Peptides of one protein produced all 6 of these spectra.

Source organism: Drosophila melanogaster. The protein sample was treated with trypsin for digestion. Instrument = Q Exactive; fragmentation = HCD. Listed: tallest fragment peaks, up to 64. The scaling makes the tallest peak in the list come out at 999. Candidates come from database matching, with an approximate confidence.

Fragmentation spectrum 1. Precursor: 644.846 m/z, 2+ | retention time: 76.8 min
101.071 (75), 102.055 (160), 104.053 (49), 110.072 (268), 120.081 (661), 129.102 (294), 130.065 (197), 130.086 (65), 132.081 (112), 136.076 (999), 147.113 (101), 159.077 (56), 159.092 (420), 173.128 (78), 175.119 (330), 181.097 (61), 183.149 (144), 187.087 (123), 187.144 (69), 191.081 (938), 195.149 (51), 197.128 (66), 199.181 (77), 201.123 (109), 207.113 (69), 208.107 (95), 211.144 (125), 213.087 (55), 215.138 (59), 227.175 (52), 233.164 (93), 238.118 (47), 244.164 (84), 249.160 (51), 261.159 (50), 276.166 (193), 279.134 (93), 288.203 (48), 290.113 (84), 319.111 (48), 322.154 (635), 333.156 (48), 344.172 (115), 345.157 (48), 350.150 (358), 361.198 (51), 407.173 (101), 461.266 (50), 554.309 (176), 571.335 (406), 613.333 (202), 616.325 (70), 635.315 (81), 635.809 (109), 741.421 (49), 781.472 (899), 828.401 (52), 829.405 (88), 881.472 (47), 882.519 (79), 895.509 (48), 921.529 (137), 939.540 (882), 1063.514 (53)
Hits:
  YWGTPIPIWR	99%
Annotation:
101.071 75 none
102.055 160 none
104.053 49 none
110.072 268 none
120.081 661 none
129.102 294 none
130.065 197 none
130.086 65 none
132.081 112 none
136.076 999 immonium Y
147.113 101 none
159.077 56 GT internal
159.092 420 immonium W
173.128 78 none
175.119 330 y1
181.097 61 none
183.149 144 PI-28 internal
187.087 123 none
187.144 69 none
191.081 938 none
195.149 51 none
197.128 66 none
199.181 77 none
201.123 109 none
207.113 69 none
208.107 95 none
211.144 125 PI internal
213.087 55 none
215.138 59 none
227.175 52 none
233.164 93 none
238.118 47 none
244.164 84 none
249.160 51 none
261.159 50 none
276.166 193 none
279.134 93 none
288.203 48 none
290.113 84 none
319.111 48 none
322.154 635 a2
333.156 48 none
344.172 115 y2-17
345.157 48 WGT internal
350.150 358 b2
361.198 51 y2
407.173 101 b3
461.266 50 y8-18^2
554.309 176 y4-17
571.335 406 y4
613.333 202 none
616.325 70 none
635.315 81 none
635.809 109 none
741.421 49 none
781.472 899 y6
828.401 52 none
829.405 88 none
881.472 47 none
882.519 79 y7
895.509 48 none
921.529 137 y8-18
939.540 882 y8
1063.514 53 none

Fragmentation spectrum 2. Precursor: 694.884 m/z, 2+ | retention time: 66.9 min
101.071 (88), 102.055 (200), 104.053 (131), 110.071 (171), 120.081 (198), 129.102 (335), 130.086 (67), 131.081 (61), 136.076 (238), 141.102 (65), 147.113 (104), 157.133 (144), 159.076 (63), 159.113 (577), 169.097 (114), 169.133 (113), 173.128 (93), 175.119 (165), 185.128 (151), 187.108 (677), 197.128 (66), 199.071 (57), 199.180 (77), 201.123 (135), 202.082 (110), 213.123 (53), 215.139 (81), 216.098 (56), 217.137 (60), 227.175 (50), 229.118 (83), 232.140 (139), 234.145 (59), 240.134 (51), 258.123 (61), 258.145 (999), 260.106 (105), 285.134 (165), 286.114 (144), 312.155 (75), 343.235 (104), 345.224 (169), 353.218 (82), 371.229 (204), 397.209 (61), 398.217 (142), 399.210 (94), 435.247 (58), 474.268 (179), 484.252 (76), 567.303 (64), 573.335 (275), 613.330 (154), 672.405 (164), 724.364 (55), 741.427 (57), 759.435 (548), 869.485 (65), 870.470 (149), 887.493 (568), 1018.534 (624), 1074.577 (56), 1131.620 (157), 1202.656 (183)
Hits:
  SVALMQSVVELGR	99%
Annotation:
101.071 88 immonium Q
102.055 200 immonium E
104.053 131 immonium M
110.071 171 none
120.081 198 none
129.102 335 none
130.086 67 none
131.081 61 none
136.076 238 none
141.102 65 none
147.113 104 none
157.133 144 AL-28 internal
159.076 63 none
159.113 577 a2
169.097 114 b2-18
169.133 113 none
173.128 93 none
175.119 165 y1
185.128 151 AL internal
187.108 677 b2
197.128 66 none
199.071 57 none
199.180 77 none
201.123 135 VE-28 internal
202.082 110 none
213.123 53 none
215.139 81 none
216.098 56 QS internal
217.137 60 none
227.175 50 none
229.118 83 VE internal
232.140 139 y2
234.145 59 none
240.134 51 b3-18
258.123 61 none
258.145 999 b3
260.106 105 MQ internal
285.134 165 none
286.114 144 none
312.155 75 none
343.235 104 a4
345.224 169 y3
353.218 82 b4-18
371.229 204 b4
397.209 61 none
398.217 142 none
399.210 94 none
435.247 58 y8-18^2
474.268 179 y4
484.252 76 none
567.303 64 none
573.335 275 y5
613.330 154 none
672.405 164 y6
724.364 55 none
741.427 57 y7-18
759.435 548 y7
869.485 65 y8-18
870.470 149 y8-17
887.493 568 y8
1018.534 624 y9
1074.577 56 none
1131.620 157 y10
1202.656 183 y11

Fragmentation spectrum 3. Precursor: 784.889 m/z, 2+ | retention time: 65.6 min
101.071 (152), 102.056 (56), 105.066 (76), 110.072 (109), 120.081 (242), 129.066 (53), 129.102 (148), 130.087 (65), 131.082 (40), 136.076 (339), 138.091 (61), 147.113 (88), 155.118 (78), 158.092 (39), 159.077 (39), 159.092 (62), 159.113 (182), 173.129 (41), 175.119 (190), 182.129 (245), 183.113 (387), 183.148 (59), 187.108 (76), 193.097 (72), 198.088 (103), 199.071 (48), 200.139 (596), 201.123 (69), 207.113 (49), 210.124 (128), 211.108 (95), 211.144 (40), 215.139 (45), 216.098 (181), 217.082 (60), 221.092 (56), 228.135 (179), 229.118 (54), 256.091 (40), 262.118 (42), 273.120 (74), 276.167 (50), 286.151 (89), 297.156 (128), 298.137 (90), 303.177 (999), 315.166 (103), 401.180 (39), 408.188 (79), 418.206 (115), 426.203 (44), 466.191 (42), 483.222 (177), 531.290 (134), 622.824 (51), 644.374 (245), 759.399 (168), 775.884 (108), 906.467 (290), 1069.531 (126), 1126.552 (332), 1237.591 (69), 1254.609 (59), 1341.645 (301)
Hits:
  QVSQGYFDILDQR	99%
Annotation:
101.071 152 a1
102.056 56 none
105.066 76 none
110.072 109 none
120.081 242 immonium F
129.066 53 none
129.102 148 none
130.087 65 none
131.082 40 none
136.076 339 immonium Y
138.091 61 none
147.113 88 none
155.118 78 none
158.092 39 y1-17
159.077 39 none
159.092 62 none
159.113 182 VS-28 internal
173.129 41 none
175.119 190 y1
182.129 245 none
183.113 387 none
183.148 59 none
187.108 76 VS internal
193.097 72 GY-28 internal
198.088 103 SQ-18 internal
199.071 48 none
200.139 596 a2
201.123 69 DI-28 internal
207.113 49 none
210.124 128 b2-18
211.108 95 b2-17
211.144 40 none
215.139 45 none
216.098 181 SQ internal
217.082 60 none
221.092 56 GY internal
228.135 179 b2
229.118 54 DI internal
256.091 40 none
262.118 42 none
273.120 74 SQG internal
276.167 50 none
286.151 89 y2-17
297.156 128 b3-18
298.137 90 b3-17
303.177 999 y2
315.166 103 b3
401.180 39 y3-17
408.188 79 none
418.206 115 y3
426.203 44 b4-17
466.191 42 none
483.222 177 b5-17
531.290 134 y4
622.824 51 none
644.374 245 y5
759.399 168 y6
775.884 108 prec-18^2
906.467 290 y7
1069.531 126 y8
1126.552 332 y9
1237.591 69 y10-17
1254.609 59 y10
1341.645 301 y11

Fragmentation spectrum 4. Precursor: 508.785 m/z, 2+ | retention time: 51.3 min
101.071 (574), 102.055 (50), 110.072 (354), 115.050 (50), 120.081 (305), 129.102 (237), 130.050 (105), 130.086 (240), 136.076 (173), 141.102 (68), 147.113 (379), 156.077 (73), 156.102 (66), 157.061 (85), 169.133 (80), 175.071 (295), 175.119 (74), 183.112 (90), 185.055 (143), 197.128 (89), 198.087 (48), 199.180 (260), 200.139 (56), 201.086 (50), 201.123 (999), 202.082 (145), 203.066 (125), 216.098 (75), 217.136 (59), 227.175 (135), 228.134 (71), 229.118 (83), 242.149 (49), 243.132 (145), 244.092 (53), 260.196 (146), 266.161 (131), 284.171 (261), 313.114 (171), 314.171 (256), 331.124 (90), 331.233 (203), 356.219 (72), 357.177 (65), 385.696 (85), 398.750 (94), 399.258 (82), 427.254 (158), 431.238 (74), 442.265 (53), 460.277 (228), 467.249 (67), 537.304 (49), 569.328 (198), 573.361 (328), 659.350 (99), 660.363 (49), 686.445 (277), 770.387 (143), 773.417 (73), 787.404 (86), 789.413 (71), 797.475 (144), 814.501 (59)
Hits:
  DSQILEAIK	99%
Annotation:
101.071 574 immonium Q
102.055 50 immonium E
110.072 354 none
115.050 50 none
120.081 305 none
129.102 237 y1-18
130.050 105 none
130.086 240 y1-17
136.076 173 none
141.102 68 none
147.113 379 y1
156.077 73 none
156.102 66 none
157.061 85 none
169.133 80 none
175.071 295 a2
175.119 74 none
183.112 90 none
185.055 143 b2-18
197.128 89 none
198.087 48 none
199.180 260 none
200.139 56 none
201.086 50 none
201.123 999 none
202.082 145 none
203.066 125 b2
216.098 75 none
217.136 59 none
227.175 135 none
228.134 71 none
229.118 83 none
242.149 49 none
243.132 145 none
244.092 53 none
260.196 146 y2
266.161 131 none
284.171 261 none
313.114 171 b3-18
314.171 256 LEA internal
331.124 90 b3
331.233 203 y3
356.219 72 ILE internal
357.177 65 none
385.696 85 none
398.750 94 y7-18^2
399.258 82 none
427.254 158 ILEA internal
431.238 74 none
442.265 53 y4-18
460.277 228 y4
467.249 67 none
537.304 49 none
569.328 198 none
573.361 328 y5
659.350 99 none
660.363 49 none
686.445 277 y6
770.387 143 none
773.417 73 none
787.404 86 none
789.413 71 none
797.475 144 y7-17
814.501 59 y7

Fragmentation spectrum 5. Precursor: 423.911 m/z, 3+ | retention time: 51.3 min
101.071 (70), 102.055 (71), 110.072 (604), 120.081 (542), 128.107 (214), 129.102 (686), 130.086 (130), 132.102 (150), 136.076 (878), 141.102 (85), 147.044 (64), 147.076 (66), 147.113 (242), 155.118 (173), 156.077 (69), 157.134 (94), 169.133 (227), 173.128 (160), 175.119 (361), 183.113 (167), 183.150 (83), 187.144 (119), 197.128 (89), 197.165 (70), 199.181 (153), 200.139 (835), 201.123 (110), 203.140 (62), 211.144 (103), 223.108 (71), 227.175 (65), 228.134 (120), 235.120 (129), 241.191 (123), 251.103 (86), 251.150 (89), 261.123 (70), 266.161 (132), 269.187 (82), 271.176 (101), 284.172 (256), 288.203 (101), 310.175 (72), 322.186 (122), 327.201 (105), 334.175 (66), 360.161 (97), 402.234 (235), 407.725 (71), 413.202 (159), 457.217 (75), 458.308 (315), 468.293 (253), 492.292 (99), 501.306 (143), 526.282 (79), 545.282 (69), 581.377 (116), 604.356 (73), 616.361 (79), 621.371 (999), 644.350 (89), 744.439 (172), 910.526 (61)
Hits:
  YPVSEIIAIHK	99%
Annotation:
101.071 70 none
102.055 71 immonium E
110.072 604 immonium H
120.081 542 none
128.107 214 none
129.102 686 y1-18
130.086 130 y1-17
132.102 150 none
136.076 878 immonium Y
141.102 85 none
147.044 64 none
147.076 66 none
147.113 242 y1
155.118 173 none
156.077 69 none
157.134 94 none
169.133 227 none
173.128 160 none
175.119 361 none
183.113 167 none
183.150 83 none
187.144 119 none
197.128 89 none
197.165 70 none
199.181 153 none
200.139 835 none
201.123 110 none
203.140 62 none
211.144 103 none
223.108 71 none
227.175 65 none
228.134 120 none
235.120 129 none
241.191 123 none
251.103 86 none
251.150 89 none
261.123 70 b2
266.161 132 y2-18
269.187 82 none
271.176 101 none
284.172 256 y2
288.203 101 none
310.175 72 none
322.186 122 AIH internal
327.201 105 none
334.175 66 none
360.161 97 none
402.234 235 none
407.725 71 none
413.202 159 PVSE internal
457.217 75 none
458.308 315 none
468.293 253 y4
492.292 99 none
501.306 143 none
526.282 79 none
545.282 69 none
581.377 116 y5
604.356 73 none
616.361 79 none
621.371 999 none
644.350 89 none
744.439 172 none
910.526 61 none

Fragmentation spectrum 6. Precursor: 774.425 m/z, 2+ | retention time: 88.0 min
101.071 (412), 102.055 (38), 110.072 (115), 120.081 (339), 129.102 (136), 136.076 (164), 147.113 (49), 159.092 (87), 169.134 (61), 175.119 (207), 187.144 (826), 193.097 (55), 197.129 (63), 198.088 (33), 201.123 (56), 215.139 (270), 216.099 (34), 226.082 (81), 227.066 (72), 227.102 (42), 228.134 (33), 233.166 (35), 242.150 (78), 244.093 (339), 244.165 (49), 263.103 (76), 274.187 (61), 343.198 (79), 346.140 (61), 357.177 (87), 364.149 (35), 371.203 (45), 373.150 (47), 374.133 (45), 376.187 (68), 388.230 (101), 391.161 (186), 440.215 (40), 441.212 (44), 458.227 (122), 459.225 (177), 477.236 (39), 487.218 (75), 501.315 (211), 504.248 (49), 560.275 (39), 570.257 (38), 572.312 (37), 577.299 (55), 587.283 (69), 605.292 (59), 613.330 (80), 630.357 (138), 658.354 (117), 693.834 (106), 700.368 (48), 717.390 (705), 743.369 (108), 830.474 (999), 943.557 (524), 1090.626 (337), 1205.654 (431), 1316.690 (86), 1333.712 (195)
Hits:
  TLQDFILSELNVR	99%
Annotation:
101.071 412 immonium Q
102.055 38 immonium E
110.072 115 none
120.081 339 immonium F
129.102 136 none
136.076 164 none
147.113 49 none
159.092 87 none
169.134 61 none
175.119 207 y1
187.144 826 a2
193.097 55 none
197.129 63 b2-18
198.088 33 none
201.123 56 LS internal
215.139 270 b2
216.099 34 QD-28 internal
226.082 81 none
227.066 72 none
227.102 42 none
228.134 33 LN internal
233.166 35 none
242.150 78 LQ internal
244.093 339 QD internal
244.165 49 none
263.103 76 DF internal
274.187 61 y2
343.198 79 b3
346.140 61 none
357.177 87 LQD internal
364.149 35 none
371.203 45 y3-17
373.150 47 none
374.133 45 none
376.187 68 DFI internal
388.230 101 y3
391.161 186 QDF internal
440.215 40 b4-18
441.212 44 none
458.227 122 b4
459.225 177 none
477.236 39 none
487.218 75 none
501.315 211 y4
504.248 49 LQDF internal
560.275 39 none
570.257 38 none
572.312 37 none
577.299 55 a5
587.283 69 b5-18
605.292 59 b5
613.330 80 y5-17
630.357 138 y5
658.354 117 y11-18^2
693.834 106 none
700.368 48 b6-18
717.390 705 y6
743.369 108 none
830.474 999 y7
943.557 524 y8
1090.626 337 y9
1205.654 431 y10
1316.690 86 y11-17
1333.712 195 y11

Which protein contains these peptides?
Isoleucine--tRNA ligase, cytoplasmic (IleRS, Q8MSW0).

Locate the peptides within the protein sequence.
YWGTPIPIWR (471-480), SVALMQSVVELGR (835-847), YPVSEIIAIHK (859-869), DSQILEAIK (870-878), TLQDFILSELNVR (879-891), QVSQGYFDILDQR (941-953).

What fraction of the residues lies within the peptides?
69 of 1229 residues; coverage 6%.